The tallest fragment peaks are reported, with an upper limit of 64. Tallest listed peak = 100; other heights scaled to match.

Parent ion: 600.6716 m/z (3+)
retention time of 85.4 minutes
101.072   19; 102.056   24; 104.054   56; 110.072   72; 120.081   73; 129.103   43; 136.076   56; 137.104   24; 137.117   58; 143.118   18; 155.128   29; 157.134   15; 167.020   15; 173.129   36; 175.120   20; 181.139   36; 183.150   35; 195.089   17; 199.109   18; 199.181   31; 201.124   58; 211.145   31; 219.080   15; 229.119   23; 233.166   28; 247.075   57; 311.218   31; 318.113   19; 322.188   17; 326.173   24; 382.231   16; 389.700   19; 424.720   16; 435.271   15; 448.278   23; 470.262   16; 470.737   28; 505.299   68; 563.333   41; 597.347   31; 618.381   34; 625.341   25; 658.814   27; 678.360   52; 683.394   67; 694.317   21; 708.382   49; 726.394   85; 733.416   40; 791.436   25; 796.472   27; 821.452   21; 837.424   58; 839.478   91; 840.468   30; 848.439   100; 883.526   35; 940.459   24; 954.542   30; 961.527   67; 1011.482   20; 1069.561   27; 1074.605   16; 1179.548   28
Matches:
1. K[+8.0142]PIDYTILDDIGHGVK[+8.0142] (99%)
Chemical formula: C69[13C]12H130N16[15N]4O25
Mass error: +7.2 ppm
Matched intensity: 40%
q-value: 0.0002
Species: Homo sapiens
Order not fixed by the main ion series: K1-Y5, G14-V15
Labelled peaks:
848.44  y(8)
839.48  b(7)
726.39  b(6)
110.07  immonium H
505.30  y(5)
961.53  y(9)
137.12  y(1)-H2O
136.08  immonium Y
708.38  b(6)-H2O
733.42  y(7)
618.38  y(6)
311.22  y(3)
597.35  a(5)
155.13  y(1)
625.34  b(5)
326.17  int PID
448.28  y(4)
1074.61  y(10)
424.72  y(8)(2+)

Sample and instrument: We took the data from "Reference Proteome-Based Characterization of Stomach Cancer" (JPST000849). Organism(s): Homo sapiens. The sample: strain: SNU-16; material: cells; health: stomach cancer; fraction: fraction 6. Digestion protease: trypsin. Setup: Q Exactive, HCD.